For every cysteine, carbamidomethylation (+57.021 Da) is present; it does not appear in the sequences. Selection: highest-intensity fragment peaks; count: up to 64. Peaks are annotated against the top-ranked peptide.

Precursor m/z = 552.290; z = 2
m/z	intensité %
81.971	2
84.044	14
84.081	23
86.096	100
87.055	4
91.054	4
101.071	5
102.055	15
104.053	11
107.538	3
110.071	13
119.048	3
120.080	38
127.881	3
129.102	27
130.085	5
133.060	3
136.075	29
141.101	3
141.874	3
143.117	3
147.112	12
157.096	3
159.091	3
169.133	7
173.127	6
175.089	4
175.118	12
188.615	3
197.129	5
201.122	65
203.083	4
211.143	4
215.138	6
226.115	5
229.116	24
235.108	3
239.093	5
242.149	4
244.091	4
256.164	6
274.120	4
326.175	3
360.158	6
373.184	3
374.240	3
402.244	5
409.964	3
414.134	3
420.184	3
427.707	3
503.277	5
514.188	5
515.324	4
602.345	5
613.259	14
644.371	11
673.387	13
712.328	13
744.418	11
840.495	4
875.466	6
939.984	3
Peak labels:
147.112	y1+
374.240	y3+
503.277	y4+
602.345	y5+
673.387	y6+
744.418	y7+
875.466	y8+
229.116	b2+
360.158	b3+
129.102	y1-H2O+
130.085	y1-NH3+
712.328	b7-H2O+
201.122	a2+
175.089	int MA-CO
203.083	int MA
242.149	int AAV
244.091	int EN
274.120	int MAA
84.044	immonium E-H2O
84.081	immonium K-NH3
86.096	immonium L/I
87.055	immonium N
102.055	immonium E
104.053	immonium M
Likeliest peptide: DIMAAVENIK
How sure: 99%
PTMs: none
Molecular formula: C47H82N12O16S
Explained intensity: 61%
Bond coverage: 7 of 9
Protein: Peroxiredoxin-like 2A (MEDL_51587, A0A8S3U1M0)
Location: 160-169
Taxon: Mytilus edulis
Measured neutral mass: 1102.565 Da
Residues the ladder does not order: D1-I2, N8-I9

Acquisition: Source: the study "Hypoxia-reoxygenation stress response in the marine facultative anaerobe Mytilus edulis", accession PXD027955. Source species: Mytilus edulis. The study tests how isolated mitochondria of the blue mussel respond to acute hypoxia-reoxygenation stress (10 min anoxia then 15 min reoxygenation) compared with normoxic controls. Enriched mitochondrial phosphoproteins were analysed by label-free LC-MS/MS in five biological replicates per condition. The digest was prepared with trypsin. Data were collected on Q Exactive.